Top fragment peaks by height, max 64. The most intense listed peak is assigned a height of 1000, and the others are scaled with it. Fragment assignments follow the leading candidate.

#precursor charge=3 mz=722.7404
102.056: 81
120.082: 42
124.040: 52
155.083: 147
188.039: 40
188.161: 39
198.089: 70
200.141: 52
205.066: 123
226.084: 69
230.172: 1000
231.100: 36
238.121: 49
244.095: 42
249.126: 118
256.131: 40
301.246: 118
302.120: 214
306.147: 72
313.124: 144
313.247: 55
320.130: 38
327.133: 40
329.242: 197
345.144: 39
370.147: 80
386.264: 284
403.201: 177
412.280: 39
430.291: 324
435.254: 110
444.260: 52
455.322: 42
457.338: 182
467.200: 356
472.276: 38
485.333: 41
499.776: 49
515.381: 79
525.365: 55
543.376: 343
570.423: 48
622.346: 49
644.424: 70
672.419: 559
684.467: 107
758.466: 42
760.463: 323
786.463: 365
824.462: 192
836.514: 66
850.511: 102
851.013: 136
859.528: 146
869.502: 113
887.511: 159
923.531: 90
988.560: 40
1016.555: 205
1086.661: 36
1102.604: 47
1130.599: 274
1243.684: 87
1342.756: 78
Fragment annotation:
313.124: y2
370.147: y3
467.200: y4
824.462: y5
923.531: y6
329.242: b1
430.291: b2
543.376: b3
672.419: b4
786.463: b5
887.511: b6
1016.555: b7
1130.599: b8
1243.684: b9
1342.756: b10
850.511: b11^2+
249.126: y2-64
306.147: y3-64
403.201: y4-64
760.463: y5-64
859.528: y6-64
1086.661: y8-64
412.280: b2-18
525.365: b3-18
869.502: b6-18
301.246: a1
515.381: a3
644.424: a4
758.466: a5
988.560: a7
1102.604: a8
155.083: internal-PG
205.066: internal-GM[Oxidation]
226.084: internal-EN-18
231.100: internal-TE
244.095: internal-EN
302.120: internal-PGM[Oxidation]
327.133: internal-ENT-18
345.144: internal-ENT
455.322: internal-K[TMT6plex]P
457.338: internal-VK[TMT6plex]
570.423: internal-LVK[TMT6plex]
684.467: internal-NLVK[TMT6plex]
102.056: immonium E
120.082: immonium F
230.172: tag ion
851.013: b11^2+ iso1
Candidates: {"[TMT6plex]-VTIENTENLVK[TMT6plex]PGM[Oxidation]F": 0.95}
Formula: C91[13C]8H162N20[15N]2O29S; Calculated mass: 2165.1808 Da; Bond coverage: 13 of 14; From protein: Efflux transporter, RND family, MFP subunit (Dhaf_4521, B8FWM4); Measured neutral mass: 2165.199 Da; Residues the ladder does not order: M14-F15

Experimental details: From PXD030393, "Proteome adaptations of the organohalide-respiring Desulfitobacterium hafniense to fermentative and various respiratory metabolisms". Species: Desulfitobacterium hafniense DCB-2. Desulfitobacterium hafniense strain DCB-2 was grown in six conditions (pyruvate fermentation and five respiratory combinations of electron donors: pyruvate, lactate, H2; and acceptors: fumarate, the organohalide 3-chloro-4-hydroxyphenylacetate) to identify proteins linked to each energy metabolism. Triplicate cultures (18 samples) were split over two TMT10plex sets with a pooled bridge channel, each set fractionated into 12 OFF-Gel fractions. Recorded for this sample: strain: DCB-2; material: cells; extract: OFF-Gel peptide fraction; fraction: 02. The protein sample was treated with trypsin for digestion. Which instrument and fragmentation? Orbitrap Fusion Lumos and HCD.